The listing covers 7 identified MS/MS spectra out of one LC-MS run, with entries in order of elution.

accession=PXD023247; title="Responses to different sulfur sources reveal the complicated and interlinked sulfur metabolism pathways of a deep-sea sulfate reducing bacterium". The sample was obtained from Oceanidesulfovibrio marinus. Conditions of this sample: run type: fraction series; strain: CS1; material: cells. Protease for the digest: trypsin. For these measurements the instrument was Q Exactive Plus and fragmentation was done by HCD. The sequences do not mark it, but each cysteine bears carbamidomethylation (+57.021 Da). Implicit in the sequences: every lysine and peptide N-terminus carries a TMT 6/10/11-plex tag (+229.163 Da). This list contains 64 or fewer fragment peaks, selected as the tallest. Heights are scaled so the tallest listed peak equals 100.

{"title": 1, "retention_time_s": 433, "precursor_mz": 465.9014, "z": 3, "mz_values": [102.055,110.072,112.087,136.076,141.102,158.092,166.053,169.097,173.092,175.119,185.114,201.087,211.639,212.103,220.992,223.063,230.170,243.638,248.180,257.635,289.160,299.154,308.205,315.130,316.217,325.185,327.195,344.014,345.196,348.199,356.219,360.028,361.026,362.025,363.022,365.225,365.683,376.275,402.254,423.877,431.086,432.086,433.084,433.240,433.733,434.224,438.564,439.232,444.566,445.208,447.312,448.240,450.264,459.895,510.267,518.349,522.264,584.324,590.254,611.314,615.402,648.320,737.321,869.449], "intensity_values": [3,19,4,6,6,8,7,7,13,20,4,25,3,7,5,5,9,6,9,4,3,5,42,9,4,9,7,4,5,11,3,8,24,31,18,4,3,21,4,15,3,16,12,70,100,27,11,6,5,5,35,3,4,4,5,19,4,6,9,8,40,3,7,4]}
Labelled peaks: 102.055 [imm. E]; 110.072 [imm. H]; 112.087 [imm. R-NH3]; 136.076 [imm. Y]; 158.092 [y1-NH3]; 175.119 [y1]; 230.170 [tag ion]; 365.683 [y6-H2O++]; 444.566 [precursor-CH4SO+++]; 448.240 [b2]; 459.895 [precursor-H2O+++]; 510.267 [y4]; 584.324 [b4-CH4SO]; 611.314 [y5]; 648.320 [b4]
Ranking:
1. AM[Oxidation]AEHTYTAR	90%
Formula: C56[13C]4H95N16[15N]O19S | Calculated monoisotopic mass: 1394.6815 Da | Protein: Spore protein YkvP/CgeB glycosyl transferase-like domain-containing protein (DQK91_06600, A0A6P1ZIG8) | Precursor neutral mass: 1394.682 Da | Residues the ladder does not order: A1-M2, A3-E4, Y7-A9

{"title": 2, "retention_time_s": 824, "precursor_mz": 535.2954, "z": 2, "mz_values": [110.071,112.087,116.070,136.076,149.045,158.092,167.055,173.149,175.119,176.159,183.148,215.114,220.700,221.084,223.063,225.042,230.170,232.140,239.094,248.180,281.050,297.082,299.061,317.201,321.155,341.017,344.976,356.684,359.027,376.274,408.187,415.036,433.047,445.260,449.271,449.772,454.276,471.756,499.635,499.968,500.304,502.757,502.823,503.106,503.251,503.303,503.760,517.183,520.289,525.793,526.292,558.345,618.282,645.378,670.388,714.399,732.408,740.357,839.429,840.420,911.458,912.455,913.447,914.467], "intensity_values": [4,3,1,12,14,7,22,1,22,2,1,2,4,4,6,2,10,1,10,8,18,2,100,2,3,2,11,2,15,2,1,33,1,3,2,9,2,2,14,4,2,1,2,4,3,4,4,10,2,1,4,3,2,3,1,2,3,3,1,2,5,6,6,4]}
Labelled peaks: 112.087 [imm. R-NH3]; 136.076 [imm. Y]; 158.092 [y1-NH3]; 175.119 [y1]; 230.170 [tag ion]; 317.201 [b1]; 321.155 [y2-NH3]; 408.187 [y3-NH3]; 445.260 [b2]; 526.292 [precursor-H2O++]; 558.345 [b3]; 645.378 [b4]; 714.399 [b5-H2O]; 732.408 [b5]
Ranking:
1. SQLSSYR	90%
Formula: C43[13C]4H77N12[15N]O15 | Calculated monoisotopic mass: 1068.5767 Da | Precursor neutral mass: 1068.576 Da | Residues the ladder does not order: none

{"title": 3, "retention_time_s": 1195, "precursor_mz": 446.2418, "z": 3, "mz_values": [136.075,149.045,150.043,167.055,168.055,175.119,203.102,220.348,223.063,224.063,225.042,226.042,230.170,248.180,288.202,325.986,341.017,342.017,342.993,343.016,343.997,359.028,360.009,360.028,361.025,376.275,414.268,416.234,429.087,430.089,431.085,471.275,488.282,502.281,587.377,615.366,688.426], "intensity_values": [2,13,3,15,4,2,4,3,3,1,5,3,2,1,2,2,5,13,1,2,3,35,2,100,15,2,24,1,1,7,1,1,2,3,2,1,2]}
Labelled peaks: 175.119 [y1]; 230.170 [tag ion]; 288.202 [y2]; 488.282 [y4]; 502.281 [b3]; 615.366 [b4]
Ranking:
1. NTGLSM[Oxidation]AEIR	90%
Formula: C52[13C]4H98N15[15N]O19S | Calculated monoisotopic mass: 1335.7019 Da | Protein: Carbohydrate kinase family protein (DQK91_09390, A0A6P1ZHZ5) | Precursor neutral mass: 1335.704 Da | Residues the ladder does not order: N1-G3, S5-M6, A7-E8

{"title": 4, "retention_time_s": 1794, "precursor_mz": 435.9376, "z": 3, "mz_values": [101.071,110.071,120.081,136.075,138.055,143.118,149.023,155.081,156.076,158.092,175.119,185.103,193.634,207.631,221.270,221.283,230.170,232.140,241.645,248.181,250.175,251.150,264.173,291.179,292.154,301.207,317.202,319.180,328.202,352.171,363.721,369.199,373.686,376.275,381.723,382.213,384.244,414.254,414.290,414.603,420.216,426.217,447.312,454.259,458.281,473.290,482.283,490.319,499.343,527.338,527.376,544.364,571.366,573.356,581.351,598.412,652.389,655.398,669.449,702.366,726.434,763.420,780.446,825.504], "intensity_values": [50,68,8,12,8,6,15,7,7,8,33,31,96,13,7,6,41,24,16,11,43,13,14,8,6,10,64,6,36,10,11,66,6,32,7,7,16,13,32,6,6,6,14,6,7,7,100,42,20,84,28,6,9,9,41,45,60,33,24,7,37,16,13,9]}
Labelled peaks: 230.170 [tag ion]; 301.207 [b1]; 319.180 [y3++]; 376.275 [y1]; 414.290 [b2]; 414.603 [precursor-CH4SO+++]; 473.290 [y2-NH3]; 490.319 [y2]; 527.376 [b3]; 573.356 [y3-CH4SO]; 598.412 [b4]; 669.449 [b5]
Ranking:
1. AIIAAM[Oxidation]NK	90%
Formula: C52[13C]8H106N12[15N]2O15S | Calculated monoisotopic mass: 1304.7892 Da | Protein: Protease (DQK91_14170, A0A6P1ZHW7) | Precursor neutral mass: 1304.791 Da | Residues the ladder does not order: none

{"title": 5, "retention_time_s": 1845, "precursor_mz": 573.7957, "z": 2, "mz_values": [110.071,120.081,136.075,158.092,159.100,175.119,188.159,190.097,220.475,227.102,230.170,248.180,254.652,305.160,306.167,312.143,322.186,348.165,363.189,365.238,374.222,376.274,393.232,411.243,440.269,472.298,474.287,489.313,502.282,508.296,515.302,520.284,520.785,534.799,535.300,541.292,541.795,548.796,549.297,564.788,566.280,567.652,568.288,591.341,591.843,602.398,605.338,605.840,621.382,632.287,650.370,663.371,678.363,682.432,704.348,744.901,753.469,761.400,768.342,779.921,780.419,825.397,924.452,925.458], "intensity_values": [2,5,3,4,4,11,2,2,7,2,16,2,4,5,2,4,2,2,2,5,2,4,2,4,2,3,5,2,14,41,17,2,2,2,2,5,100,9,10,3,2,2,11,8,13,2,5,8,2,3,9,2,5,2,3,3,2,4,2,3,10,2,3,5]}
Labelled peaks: 120.081 [imm. F]; 136.075 [imm. Y]; 158.092 [y1-NH3]; 175.119 [y1]; 230.170 [tag ion]; 305.160 [y2-NH3]; 322.186 [y2]; 515.302 [b3]; 541.795 [precursor-CH4SO++]; 564.788 [precursor-H2O++]; 568.288 [y4-CH4SO]; 632.287 [y4]; 650.370 [a4]; 678.363 [b4]; 761.400 [b5-CH4SO]; 825.397 [b5]
Ranking:
1. GLDYM[Oxidation]FR	90%
Formula: C49[13C]4H80N11[15N]O14S | Calculated monoisotopic mass: 1145.5742 Da | Protein: Branched-chain amino acid ABC transporter substrate-binding protein (DQK91_04950, A0A6P1ZNW6) | Precursor neutral mass: 1145.577 Da | Residues the ladder does not order: G1-D3

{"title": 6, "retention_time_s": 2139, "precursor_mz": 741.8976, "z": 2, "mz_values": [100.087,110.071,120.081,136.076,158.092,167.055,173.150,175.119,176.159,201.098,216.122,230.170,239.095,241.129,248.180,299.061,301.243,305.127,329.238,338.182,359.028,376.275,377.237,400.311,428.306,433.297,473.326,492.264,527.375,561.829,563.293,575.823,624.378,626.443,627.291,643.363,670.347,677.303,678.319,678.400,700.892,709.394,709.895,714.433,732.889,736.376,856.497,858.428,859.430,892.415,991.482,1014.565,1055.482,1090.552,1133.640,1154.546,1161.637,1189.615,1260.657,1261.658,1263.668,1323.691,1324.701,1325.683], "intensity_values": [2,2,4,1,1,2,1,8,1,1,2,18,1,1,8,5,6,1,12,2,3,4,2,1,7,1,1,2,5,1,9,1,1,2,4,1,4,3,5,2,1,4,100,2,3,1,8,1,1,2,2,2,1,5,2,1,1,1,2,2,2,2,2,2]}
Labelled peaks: 120.081 [imm. F]; 158.092 [y1-NH3]; 175.119 [y1]; 230.170 [tag ion]; 301.243 [a1]; 305.127 [y2-NH3]; 329.238 [b1]; 400.311 [a2]; 428.306 [b2]; 527.375 [b3]; 563.293 [y5-CH4SO]; 626.443 [b4]; 627.291 [y5]; 678.319 [y6-CH4SO]; 709.895 [precursor-CH4SO++]; 732.889 [precursor-H2O++]; 856.497 [b6]; 892.415 [y8-CH4SO]; 991.482 [y9-CH4SO]; 1014.565 [b8]; 1055.482 [y9]; 1090.552 [y10-CH4SO]; 1133.640 [a9]; 1154.546 [y10]; 1161.637 [b9]
Ranking:
1. VVVVDDSAFM[Oxidation]R	99%
Formula: C62[13C]4H108N15[15N]O20S | Calculated monoisotopic mass: 1481.7751 Da | Protein: Protein-glutamate methylesterase/protein-glutamine glutaminase (cheB, A0A6P1ZIT9) | Precursor neutral mass: 1481.781 Da | Residues the ladder does not order: S7-A8

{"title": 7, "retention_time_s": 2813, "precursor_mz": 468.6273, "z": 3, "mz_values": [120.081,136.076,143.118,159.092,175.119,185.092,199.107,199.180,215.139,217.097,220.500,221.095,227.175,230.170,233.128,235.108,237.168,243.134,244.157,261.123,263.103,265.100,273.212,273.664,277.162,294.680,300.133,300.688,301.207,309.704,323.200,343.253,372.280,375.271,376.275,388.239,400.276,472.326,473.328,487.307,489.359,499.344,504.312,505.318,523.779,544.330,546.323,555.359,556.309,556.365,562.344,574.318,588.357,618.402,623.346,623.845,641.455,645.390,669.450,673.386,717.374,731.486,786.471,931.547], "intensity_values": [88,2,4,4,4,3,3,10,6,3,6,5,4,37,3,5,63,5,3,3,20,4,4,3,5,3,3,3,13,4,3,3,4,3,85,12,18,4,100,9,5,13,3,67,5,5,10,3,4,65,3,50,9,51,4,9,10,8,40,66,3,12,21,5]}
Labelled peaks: 120.081 [imm. F]; 230.170 [tag ion]; 235.108 [int FD-CO]; 237.168 [y2++]; 263.103 [int FD]; 273.212 [a1]; 294.680 [y3++]; 301.207 [b1]; 372.280 [a2]; 376.275 [y1]; 400.276 [b2]; 473.328 [y2]; 499.344 [b3]; 556.365 [b4]; 588.357 [y3]; 641.455 [a5]; 669.450 [b5]; 931.547 [b7]
Ranking:
1. AVVGLFDPK	98%
Formula: C61[13C]8H112N12[15N]2O16 | Calculated monoisotopic mass: 1402.8590 Da | Protein: DNA-binding protein (DQK91_06515, A0A6P1ZJR2) | Precursor neutral mass: 1402.860 Da | Residues the ladder does not order: none
Likely interfering peptide: ASWVILEK (3+, m/z 468.63): 388.239 [b2]; 505.318 [y2]; 574.318 [b3]; 618.402 [y3]; 673.386 [b4]; 731.486 [y4]; 786.471 [b5]